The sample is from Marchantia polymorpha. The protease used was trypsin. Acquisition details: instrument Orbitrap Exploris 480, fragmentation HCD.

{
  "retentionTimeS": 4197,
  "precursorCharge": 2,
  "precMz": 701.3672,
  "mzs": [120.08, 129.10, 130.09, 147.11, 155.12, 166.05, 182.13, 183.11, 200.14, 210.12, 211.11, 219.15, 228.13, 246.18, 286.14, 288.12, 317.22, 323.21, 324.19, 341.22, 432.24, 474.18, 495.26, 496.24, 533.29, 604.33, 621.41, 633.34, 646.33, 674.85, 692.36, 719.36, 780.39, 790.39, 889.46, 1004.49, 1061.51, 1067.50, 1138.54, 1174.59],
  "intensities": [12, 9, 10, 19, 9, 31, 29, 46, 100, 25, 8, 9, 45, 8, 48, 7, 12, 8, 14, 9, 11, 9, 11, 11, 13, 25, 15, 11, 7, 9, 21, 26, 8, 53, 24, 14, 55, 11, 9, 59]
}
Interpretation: QVLGDVADATDAVK
Reliability: fairly high, 90%
Close rivals: none close
Mods: none | Bond coverage: 12 of 13 | Protein: Mg-protoporphyrin IX chelatase (AXG93_93s1460, A0A176WSA2) | Position in protein: 322-335 | Species: Marchantia polymorpha | Neutral mass: 1400.720 Da
Assignments: 129.10 = y1-H2O, 130.09 = y1-NH3, 147.11 = y1, 200.14 = a2, 210.12 = b2-H2O, 211.11 = b2-NH3, 228.13 = b2, 246.18 = y2, 286.14 = internal LGD, 288.12 = internal DAT, 317.22 = y3, 323.21 = b3-H2O, 324.19 = b3-NH3, 341.22 = b3, 432.24 = y4, 495.26 = b5-H2O, 496.24 = b5-NH3, 533.29 = y5, 604.33 = y6, 692.36 = prec-H2O++, 719.36 = y7, 780.39 = b8-H2O, 790.39 = y8, 889.46 = y9, 1004.49 = y10, 1061.51 = y11, 1067.50 = b11-H2O, 1138.54 = b12-H2O, 1174.59 = y12